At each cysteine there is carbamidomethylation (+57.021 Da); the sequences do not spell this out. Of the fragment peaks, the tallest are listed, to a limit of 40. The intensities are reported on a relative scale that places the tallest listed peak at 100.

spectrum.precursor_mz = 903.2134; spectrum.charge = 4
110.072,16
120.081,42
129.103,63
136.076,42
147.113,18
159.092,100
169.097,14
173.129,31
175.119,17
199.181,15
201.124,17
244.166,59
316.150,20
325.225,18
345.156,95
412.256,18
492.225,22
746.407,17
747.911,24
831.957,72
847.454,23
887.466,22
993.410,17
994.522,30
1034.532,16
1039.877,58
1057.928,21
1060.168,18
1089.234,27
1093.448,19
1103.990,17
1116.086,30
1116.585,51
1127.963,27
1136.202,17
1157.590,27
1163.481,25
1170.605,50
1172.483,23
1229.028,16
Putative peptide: TGWFPANYAEKIPENEVPAPVKPVTDSTSAPAPK picked at isotope +1
Chance of being right: 90%
Lower-ranked matches: n/a
Mods: none
Molecular formula: C165H250N40O51
Calculated mass: 3607.8199 Da
Backbone bonds with an ion: 9 of 33
Protein match: Intersectin-1 (ITSN1, Q15811)
Organism: Homo sapiens
Residues the ladder does not order: T1-W3, P5-I12, P13-V17, P18-A19, P20-K22, P23-A30, P31-A32
Fragment annotation: y1 +K at 147.113, y2 +P at 244.166, y4 +PA at 412.256, y12 at 1170.605, y15(2+) +PVK at 747.911, y17(2+) +PA at 831.957, y22(2+) at 1116.086, y30(3+) at 1039.877, b3 +TGW at 345.156, b4 +F at 492.225, y1-18 at 129.103, y20-17(2+) at 994.522, internal PA at 169.097, internal VT-28 at 173.129, internal VT at 201.124, internal VTD at 316.150, internal PVK at 325.225, F immonium at 120.081, Y immonium at 136.076, W immonium at 159.092, y22(2+) iso1 at 1116.585

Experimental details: The analysed material came from Homo sapiens. Conditions of this sample: material: kidney tissue; method: LC-MS/MS, Q Exactive HF. Protease used: trypsin. The experiment used HCD for fragmentation.